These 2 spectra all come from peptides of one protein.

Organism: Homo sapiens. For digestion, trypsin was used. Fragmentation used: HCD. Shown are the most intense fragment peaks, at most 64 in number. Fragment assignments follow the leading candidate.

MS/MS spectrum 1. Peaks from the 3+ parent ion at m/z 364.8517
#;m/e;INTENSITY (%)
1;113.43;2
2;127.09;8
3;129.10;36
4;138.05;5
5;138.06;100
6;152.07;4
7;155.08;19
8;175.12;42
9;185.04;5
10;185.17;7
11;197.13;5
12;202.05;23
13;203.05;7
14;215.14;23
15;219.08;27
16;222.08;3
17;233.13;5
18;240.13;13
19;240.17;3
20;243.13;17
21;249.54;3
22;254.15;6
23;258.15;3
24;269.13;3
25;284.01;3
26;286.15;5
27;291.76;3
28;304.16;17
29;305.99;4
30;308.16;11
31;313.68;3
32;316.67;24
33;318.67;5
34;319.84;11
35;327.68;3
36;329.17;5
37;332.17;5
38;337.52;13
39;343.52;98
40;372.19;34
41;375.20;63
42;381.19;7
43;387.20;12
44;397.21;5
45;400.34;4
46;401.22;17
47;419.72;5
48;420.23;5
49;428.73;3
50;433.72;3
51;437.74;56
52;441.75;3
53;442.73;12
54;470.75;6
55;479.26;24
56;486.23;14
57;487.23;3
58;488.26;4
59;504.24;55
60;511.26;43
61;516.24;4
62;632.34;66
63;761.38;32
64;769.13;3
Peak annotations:
* 175.12 = y1 +R
* 304.16 = y2 +E
* 375.20 = y3 +A
* 504.24 = y4 +E
* 632.34 = y5 +K
* 316.67 = y5^2+
* 761.38 = y6 +E
* 381.19 = y6^2+
* 437.74 = y7^2+ +L
* 511.26 = y8^2+ +M(+15.99)
* 219.08 = b2 +AM(+15.99)
* 332.17 = b3 +L
* 286.15 = y2-H2O
* 486.23 = y4-H2O
* 308.16 = y5-NH3^2+
* 372.19 = y6-H2O^2+
* 428.73 = y7-H2O^2+
* 479.26 = y8-CH4SO^2+
* 155.08 = b2-CH4SO
* 397.21 = b4-CH4SO
* 343.52 = parent-CH4SO^3+
* 215.14 = internal LE-CO
* 240.13 = internal EK-H2O
* 243.13 = internal LE
* 258.15 = internal EK
Peptide: AM(+15.99)LEKEAER
Assignment confidence: very strong

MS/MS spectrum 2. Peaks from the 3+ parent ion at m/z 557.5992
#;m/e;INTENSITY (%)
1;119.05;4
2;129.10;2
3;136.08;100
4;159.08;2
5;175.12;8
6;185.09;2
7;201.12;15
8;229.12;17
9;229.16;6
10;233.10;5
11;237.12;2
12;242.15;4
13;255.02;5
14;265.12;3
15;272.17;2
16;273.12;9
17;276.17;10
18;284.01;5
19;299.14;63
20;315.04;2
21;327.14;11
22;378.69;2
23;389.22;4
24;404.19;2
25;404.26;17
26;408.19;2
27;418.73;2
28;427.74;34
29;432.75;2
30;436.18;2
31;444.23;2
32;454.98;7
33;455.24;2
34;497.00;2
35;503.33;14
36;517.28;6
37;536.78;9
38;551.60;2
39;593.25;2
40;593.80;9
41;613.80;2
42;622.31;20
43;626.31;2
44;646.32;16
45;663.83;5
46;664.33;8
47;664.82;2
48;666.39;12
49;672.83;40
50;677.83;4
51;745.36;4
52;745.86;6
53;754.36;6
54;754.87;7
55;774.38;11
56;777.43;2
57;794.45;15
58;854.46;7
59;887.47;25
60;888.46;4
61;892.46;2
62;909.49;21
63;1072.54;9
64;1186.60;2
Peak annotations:
* 175.12 = y1 +R
* 276.17 = y2 +T
* 404.26 = y3 +K
* 503.33 = y4 +V
* 666.39 = y5 +Y
* 794.45 = y6 +Q
* 909.49 = y7 +D
* 455.24 = y7^2+
* 1072.54 = y8 +Y
* 536.78 = y8^2+
* 1186.60 = y9 +N
* 593.80 = y9^2+
* 622.31 = y10^2+ +G
* 672.83 = y11^2+ +T
* 754.36 = y12^2+ +Y
* 327.14 = b2 +YY
* 777.43 = y6-NH3
* 389.22 = y6-NH3^2+
* 892.46 = y7-NH3
* 613.80 = y10-NH3^2+
* 663.83 = y11-H2O^2+
* 664.33 = y11-NH3^2+
* 745.36 = y12-H2O^2+
* 745.86 = y12-NH3^2+
* 299.14 = a2
* 551.60 = parent-H2O^3+
* 159.08 = internal TG
* 237.12 = internal YT-CO
* 265.12 = internal YT
* 273.12 = internal TGN
* 436.18 = internal YTGN
* 136.08 = imm Y
* 754.87 = y12^2+ isotope
Peptide: YYTGNYDQYVKTR
Assignment confidence: very strong

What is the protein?
ATP-binding cassette sub-family F member 2 (ABCF2, Q9UG63).

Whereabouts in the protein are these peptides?
AMLEKEAER (170-178), YYTGNYDQYVKTR (305-317).

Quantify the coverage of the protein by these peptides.
In residues: 22 of 623, or 4%.